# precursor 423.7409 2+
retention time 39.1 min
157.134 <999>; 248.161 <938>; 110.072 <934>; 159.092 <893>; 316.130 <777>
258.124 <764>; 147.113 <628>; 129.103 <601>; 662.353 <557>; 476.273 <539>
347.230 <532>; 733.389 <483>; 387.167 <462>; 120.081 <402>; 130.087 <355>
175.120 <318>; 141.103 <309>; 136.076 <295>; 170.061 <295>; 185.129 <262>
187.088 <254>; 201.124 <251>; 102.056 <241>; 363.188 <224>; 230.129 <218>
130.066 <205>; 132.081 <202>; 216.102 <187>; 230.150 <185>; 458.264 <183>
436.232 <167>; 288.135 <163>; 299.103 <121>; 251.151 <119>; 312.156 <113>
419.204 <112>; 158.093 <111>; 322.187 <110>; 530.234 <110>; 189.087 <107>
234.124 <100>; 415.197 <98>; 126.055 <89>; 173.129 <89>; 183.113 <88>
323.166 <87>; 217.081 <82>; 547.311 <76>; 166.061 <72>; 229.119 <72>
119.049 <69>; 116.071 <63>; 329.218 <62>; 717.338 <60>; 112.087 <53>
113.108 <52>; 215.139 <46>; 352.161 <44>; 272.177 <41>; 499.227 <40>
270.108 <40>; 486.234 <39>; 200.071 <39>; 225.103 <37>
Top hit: LAWEVTK (very high, 99%)
Mods: none; Formula: C40H63N9O11; Calculated monoisotopic mass: 845.4647 Da; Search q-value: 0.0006; Protein: Tyrosine--tRNA ligase (tyrS, A0AA87NVM3); Observed mass: 845.467 Da; Stretches of unproven order: none
Peaks accounted for:
- 157.134: a2
- 248.161: y2
- 159.092: imm W
- 316.130: internal WE
- 258.124: internal AW
- 147.113: y1
- 129.103: y1-H2O
- 662.353: y5
- 476.273: y4
- 347.230: y3
- 733.389: y6
- 387.167: internal AWE
- 130.087: y1-NH3
- 185.129: b2
- 201.124: internal VT
- 102.056: imm E
- 230.129: y4-NH3^2
- 230.150: y2-H2O
- 458.264: y4-H2O
- 288.135: internal WE-CO
- 415.197: internal WEV
- 173.129: internal VT-CO
- 183.113: internal VT-H2O
- 323.166: y5-NH3^2
- 229.119: internal EV
- 329.218: y3-H2O
- 486.234: internal AWEV

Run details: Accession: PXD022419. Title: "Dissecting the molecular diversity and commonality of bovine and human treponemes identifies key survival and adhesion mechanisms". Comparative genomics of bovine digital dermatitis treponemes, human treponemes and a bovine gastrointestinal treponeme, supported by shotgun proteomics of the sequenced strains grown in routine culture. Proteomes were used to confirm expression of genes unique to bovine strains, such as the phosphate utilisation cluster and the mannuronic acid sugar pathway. Sample conditions: material: cell pellet. Proteins were subjected to digestion with trypsin. Measurements were performed with Q Exactive as the instrument.